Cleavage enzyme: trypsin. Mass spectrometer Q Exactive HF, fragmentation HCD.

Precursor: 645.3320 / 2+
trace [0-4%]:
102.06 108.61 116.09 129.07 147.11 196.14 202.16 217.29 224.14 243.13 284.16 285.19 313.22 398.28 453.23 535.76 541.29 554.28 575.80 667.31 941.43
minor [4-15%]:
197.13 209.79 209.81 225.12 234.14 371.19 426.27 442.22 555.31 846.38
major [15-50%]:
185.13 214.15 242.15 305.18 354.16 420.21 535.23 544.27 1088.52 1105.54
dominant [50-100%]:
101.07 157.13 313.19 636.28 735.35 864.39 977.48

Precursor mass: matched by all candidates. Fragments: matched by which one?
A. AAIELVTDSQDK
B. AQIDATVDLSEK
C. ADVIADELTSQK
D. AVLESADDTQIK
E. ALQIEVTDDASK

Option E: ALQIEVTDDASK.

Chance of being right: 99%
Matched peaks: 147.11 y1; 234.14 y2; 305.18 y3; 420.21 y4; 535.23 y5; 636.28 y6; 735.35 y7; 864.39 y8; 977.48 y9; 1105.54 y10; 185.13 b2; 313.19 b3; 426.27 b4; 555.31 b5; 846.38 y8-H2O; 1088.52 y10-NH3; 544.27 y10-H2O++; 157.13 a2; 285.19 a3; 398.28 a4; 214.15 internal-LQ-CO; 225.12 internal-IE-H2O; 242.15 internal-LQ; 243.13 internal-IE; 371.19 internal-QIE; 101.07 Q immonium; 102.06 E immonium